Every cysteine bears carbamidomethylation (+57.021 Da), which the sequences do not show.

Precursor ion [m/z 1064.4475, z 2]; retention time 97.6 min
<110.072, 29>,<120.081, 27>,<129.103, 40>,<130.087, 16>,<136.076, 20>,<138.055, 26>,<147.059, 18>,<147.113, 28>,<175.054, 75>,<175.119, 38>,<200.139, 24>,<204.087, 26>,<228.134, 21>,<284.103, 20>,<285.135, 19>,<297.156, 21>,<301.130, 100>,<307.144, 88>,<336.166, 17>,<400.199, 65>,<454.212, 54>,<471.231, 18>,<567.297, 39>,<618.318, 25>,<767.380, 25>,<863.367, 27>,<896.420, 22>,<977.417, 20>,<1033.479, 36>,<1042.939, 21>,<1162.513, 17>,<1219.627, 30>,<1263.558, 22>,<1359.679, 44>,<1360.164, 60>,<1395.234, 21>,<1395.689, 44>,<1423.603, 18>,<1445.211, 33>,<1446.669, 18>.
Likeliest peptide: [Carbamyl]-MLDSTNCTEHEAELFCK [90%]
Modified residues: carbamylation on the N-terminus
Chemical formula: C86H134N24O33S3
Calculated mass: 2126.8707 Da
From protein: LIM zinc-binding domain-containing protein (GEV33_013771, A0A8J6L7Q2)
Location: 50-66
Precursor neutral mass: 2126.880 Da
Stretches of unproven order: L2-D3, S4-N6, A12-E13
Marked peaks: immonium H = 110.07 | immonium F = 120.08 | y(1)-H2O = 129.10 | y(1)-NH3 = 130.09 | a(1) = 147.06 | y(1) = 147.11 | b(1) = 175.05 | y(2) = 307.14 | y(3) = 454.21 | y(4) = 567.30 | y(6) = 767.38 | y(14)++ = 863.37 | y(7) = 896.42 | y(16)++ = 977.42 | y(8) = 1033.48 | y(9) = 1162.51 | y(10) = 1263.56 | y(11) = 1423.60

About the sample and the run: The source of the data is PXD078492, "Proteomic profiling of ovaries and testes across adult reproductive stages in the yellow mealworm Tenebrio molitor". Material from Tenebrio molitor was analysed. Conditions of this sample: material: ovary; time: 1 days post-eclosion. The protease used was trypsin. These are HCD spectra acquired on Q Exactive HF.